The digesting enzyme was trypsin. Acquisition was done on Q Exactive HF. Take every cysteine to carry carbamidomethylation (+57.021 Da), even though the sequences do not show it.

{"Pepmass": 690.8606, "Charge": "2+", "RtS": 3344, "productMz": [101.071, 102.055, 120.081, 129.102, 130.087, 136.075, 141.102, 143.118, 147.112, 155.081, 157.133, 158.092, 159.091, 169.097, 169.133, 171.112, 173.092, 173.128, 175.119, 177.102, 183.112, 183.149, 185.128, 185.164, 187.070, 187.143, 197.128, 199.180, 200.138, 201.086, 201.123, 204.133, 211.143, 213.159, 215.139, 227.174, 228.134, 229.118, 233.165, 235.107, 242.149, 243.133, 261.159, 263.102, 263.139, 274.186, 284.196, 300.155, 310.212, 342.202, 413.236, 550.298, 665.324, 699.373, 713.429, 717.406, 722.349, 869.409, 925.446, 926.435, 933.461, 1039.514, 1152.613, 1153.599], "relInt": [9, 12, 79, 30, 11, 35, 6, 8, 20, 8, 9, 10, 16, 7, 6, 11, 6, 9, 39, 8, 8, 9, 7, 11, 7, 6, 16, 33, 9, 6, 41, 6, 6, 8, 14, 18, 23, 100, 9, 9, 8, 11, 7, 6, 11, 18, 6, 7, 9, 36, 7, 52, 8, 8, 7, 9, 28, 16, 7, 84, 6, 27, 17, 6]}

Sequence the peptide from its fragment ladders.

With a charge of 2+, the precursor at m/z 690.8606 amounts to 1379.707 Da as a neutral molecule.

y series | from C-terminus | start H2O + H+ (19.018):
y1 175.119: +156.101 = R
y2 274.186: +99.067 = V
y4 550.298: +276.112 = possibly E + F
y5 665.324: +115.026 = a mass that would fit D
y6 722.349: +57.025 = G
y7 869.409: +147.060 = F
y8 926.435: +57.026 = G
y9 1039.514: +113.079 = L/I
y10 1152.613: +113.099 = L/I
Difference between MH+ and the last y ion: 228.10 = possibly D + L/I, or E + V, or M + P, or N + N

b series, read from the N-terminus, beginning at a proton (1.007):
b2 229.118: +228.111 = possibly D + L/I, or E + V, or M + P
b3 342.202: +113.084 = L/I

These steps get as far as (228.111 Da)LLGFG(115.026 Da)(276.112 Da)VR, leaving the gaps open. Read L as L or I.

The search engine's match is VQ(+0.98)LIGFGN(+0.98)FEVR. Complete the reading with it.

228.111: VQ(+0.98), 228.111 by calculation
115.026: N(+0.98), 115.027 by calculation
276.112: FE, 276.111 by calculation
Total: 1379.709 Da calculated, 1379.707 Da from the precursor.

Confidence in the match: secure
Identified fragments:
* 175.119 = y1
* 274.186 = y2
* 550.298 = y4
* 665.324 = y5
* 722.349 = y6
* 869.409 = y7
* 926.435 = y8
* 1039.514 = y9
* 1152.613 = y10
* 229.118 = b2
* 342.202 = b3
* 158.092 = y1-NH3
* 699.373 = b7-NH3
* 201.123 = a2
* 143.118 = int(IG-CO)
* 171.112 = int(IG)
* 199.180 = int(LI-CO)
* 215.139 = int(Q(+0.98)L-CO)
* 227.174 = int(LI)
* 235.107 = int(N(+0.98)F-CO)
* 243.133 = int(Q(+0.98)L)
* 263.102 = int(N(+0.98)F)
* 284.196 = int(LIG)
* 413.236 = int(Q(+0.98)LIG)
* 102.055 = immonium E
* 120.081 = immonium F